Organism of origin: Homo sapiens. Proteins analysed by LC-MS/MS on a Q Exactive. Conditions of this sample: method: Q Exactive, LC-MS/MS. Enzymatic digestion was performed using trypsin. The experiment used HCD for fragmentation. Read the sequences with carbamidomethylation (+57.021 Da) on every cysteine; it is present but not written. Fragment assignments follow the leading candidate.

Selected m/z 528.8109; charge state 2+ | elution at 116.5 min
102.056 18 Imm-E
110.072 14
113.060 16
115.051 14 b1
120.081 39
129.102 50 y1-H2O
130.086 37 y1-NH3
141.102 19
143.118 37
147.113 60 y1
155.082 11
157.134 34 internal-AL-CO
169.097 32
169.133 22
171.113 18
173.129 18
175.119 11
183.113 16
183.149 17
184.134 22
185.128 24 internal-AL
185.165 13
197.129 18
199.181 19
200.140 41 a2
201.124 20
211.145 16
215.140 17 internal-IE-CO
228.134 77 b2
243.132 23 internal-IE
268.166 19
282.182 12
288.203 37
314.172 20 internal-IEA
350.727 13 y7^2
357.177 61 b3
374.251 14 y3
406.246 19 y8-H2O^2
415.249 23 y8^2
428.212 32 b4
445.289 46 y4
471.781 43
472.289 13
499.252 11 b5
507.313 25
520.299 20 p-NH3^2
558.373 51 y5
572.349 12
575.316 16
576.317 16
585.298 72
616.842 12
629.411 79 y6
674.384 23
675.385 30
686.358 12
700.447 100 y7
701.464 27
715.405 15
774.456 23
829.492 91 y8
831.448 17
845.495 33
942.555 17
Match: (carb)-AIEAALAARK (0.99)
PTMs: carbamylation on the N-terminus
Chemical formula: C45H81N15O14
Error: -1.4 ppm
Matched intensity: 53%
Backbone bonds with an ion: 8 of 9
Protein's organism: Homo sapiens
Order taken from the database: A8-R9